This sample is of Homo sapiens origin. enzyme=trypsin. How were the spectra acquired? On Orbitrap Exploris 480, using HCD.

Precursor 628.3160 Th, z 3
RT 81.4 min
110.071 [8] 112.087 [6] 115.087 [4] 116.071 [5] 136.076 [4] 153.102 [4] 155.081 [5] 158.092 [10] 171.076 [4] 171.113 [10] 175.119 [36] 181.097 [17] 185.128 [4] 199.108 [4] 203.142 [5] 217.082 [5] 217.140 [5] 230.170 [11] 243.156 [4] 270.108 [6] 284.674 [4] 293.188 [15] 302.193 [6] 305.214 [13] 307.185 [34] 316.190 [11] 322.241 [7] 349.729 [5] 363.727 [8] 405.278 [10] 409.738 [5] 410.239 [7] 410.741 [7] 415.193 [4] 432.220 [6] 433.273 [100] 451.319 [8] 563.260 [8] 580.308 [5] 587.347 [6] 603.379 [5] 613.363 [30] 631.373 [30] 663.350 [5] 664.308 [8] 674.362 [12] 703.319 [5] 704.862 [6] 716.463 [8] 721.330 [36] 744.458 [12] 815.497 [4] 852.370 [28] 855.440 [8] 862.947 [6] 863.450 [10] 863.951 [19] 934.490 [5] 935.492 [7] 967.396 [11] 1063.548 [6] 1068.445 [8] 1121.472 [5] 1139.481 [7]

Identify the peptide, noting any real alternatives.
[TMTpro]-QPTLATDMGTMQER
ID confidence: 99%

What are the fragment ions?
433.27 b1, 721.33 y6, 175.12 y1, 631.37 b3, 613.36 b3-H2O, 852.37 y7, 181.10 internal-PT-H2O, 305.21 cleaved tag, 744.46 b4, 967.40 y8, 158.09 y1-NH3, 405.28 a1, 171.11 internal-PT-CO, 716.46 a4, 563.26 y4, 664.31 y5, 1068.45 y9, 1139.48 y10, 112.09 immonium R-NH3, 432.22 y3, 217.08 internal-TD, 603.38 a3, 703.32 y6-H2O, 1121.47 y10-H2O, 185.13 internal-LA, 415.19 y3-NH3, 199.11 internal-PT, 815.50 b5

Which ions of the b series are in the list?
b1, b3, b4 and b5.